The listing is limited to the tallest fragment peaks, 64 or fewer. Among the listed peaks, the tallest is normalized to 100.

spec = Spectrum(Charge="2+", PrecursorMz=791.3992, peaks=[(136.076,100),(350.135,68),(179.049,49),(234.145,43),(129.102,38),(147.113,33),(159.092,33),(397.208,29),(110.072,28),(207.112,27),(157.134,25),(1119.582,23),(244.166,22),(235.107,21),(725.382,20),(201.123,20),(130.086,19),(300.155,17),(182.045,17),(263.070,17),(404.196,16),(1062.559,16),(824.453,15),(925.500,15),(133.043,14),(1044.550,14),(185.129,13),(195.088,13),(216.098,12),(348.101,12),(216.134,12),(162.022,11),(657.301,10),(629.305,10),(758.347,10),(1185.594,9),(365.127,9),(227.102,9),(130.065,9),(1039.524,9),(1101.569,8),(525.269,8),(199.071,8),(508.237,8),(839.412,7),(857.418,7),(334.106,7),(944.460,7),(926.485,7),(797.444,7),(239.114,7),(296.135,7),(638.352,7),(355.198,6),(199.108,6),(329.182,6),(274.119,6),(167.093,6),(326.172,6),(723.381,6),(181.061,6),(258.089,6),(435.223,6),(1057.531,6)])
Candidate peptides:
1. YADIGHTVSLQYSK 0.99
Formula: C71H108N18O23
Calculated monoisotopic mass: 1580.7835 Da
Precursor error: +0.2 ppm
Share of listed intensity explained: 66%
Cleavages seen: 12 of 13
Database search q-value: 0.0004
Order not fixed by the main ion series: Y1-A2
Peak labels:
110.072  imm H
129.102  y1-H2O
130.086  y1-NH3
136.076  imm Y
147.113  y1
167.093  GH-CO internal
195.088  GH internal
201.123  TV internal
207.112  a2
216.134  y2-H2O
234.145  y2
235.107  b2
239.114  HT internal
296.135  GHT internal
300.155  ADI internal
329.182  SLQ internal
350.135  b3
397.208  y3
508.237  y4-NH3
525.269  y4
629.305  a6
638.352  y5
657.301  b6
725.382  y6
758.347  b7
824.453  y7
839.412  b8-H2O
857.418  b8
925.500  y8
1039.524  b10-H2O
1044.550  y9-H2O
1057.531  b10
1062.559  y9
1101.569  y10-H2O
1119.582  y10
1185.594  b11

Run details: Species in the dataset: Spodoptera frugiperda and Trichoplusia ni. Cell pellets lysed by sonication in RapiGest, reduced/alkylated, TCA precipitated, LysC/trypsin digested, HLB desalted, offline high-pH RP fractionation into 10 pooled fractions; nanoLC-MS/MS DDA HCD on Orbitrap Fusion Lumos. Experimental condition: strain: Sf21; material: cells; extract: tryptic peptides, high pH reversed-phase prefractionated; method: MaxQuant Andromeda peak list, HCD FTMS. Digestion was done with trypsin. Peaks come from MaxQuant's processed lists, in which most multiply charged fragments are given as 1+.